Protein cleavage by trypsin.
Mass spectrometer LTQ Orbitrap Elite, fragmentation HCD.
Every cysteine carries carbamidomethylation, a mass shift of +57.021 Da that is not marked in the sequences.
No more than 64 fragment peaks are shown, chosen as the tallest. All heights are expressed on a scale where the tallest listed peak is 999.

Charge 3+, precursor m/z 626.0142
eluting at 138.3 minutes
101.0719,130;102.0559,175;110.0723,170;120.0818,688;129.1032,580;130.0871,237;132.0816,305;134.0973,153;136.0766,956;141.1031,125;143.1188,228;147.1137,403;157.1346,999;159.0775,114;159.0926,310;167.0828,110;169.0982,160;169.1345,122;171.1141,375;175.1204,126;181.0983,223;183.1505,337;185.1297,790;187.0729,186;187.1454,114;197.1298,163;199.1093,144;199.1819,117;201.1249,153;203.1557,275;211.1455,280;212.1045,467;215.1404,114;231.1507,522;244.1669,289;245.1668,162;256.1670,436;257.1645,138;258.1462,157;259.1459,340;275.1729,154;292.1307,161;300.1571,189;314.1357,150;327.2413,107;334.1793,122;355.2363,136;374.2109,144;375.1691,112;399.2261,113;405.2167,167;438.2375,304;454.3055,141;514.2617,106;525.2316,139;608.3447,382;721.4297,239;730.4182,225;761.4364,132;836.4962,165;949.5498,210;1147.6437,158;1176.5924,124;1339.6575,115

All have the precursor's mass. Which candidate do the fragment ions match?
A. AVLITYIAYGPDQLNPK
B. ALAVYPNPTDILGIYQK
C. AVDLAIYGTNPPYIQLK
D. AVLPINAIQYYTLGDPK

Answer: B
Matching b and y ions: 3 for A, 10 for B, 3 for C and 3 for D.

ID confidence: 99%
Fragment ions: 101.0719: immonium Q; 129.1032: y1-H2O; 130.0871: y1-NH3; 136.0766: immonium Y; 147.1137: y1; 157.1346: a2; 185.1297: b2; 256.1670: b3; 257.1645: y2-H2O; 258.1462: y2-NH3; 275.1729: y2; 314.1357: int PTD; 327.2413: a4; 334.1793: int AVY; 355.2363: b4; 375.1691: int YPN; 399.2261: int DILG; 405.2167: int IYQ; 438.2375: y3; 525.2316: int PNPTD; 608.3447: y5; 721.4297: y6; 949.5498: y8; 1147.6437: y10